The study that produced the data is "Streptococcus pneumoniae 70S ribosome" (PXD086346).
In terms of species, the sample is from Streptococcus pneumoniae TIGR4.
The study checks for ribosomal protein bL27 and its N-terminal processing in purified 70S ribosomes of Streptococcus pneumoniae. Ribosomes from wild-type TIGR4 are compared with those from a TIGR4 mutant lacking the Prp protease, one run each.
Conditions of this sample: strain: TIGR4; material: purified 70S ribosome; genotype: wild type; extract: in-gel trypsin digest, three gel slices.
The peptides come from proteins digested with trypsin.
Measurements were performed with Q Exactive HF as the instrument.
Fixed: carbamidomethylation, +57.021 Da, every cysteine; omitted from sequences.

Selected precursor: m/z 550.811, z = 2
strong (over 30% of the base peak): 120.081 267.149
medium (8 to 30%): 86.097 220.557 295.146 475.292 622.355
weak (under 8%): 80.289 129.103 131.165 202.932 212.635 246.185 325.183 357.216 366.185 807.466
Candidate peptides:
1. FFALFTQVK, 99%
Modified residues: none
Chemical formula: C56H81N11O12
Explained intensity: 85%
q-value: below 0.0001
Organism: Streptococcus pneumoniae
Precursor neutral mass: 1099.607 Da
Order not fixed by the main ion series: T6-Q7, V8-K9
Ions assigned:
L/I immonium	86.097
F immonium	120.081
y1-H2O	129.103
y2	246.185
a2	267.149
b2	295.146
y3-NH3	357.216
b3	366.185
y4	475.292
y5	622.355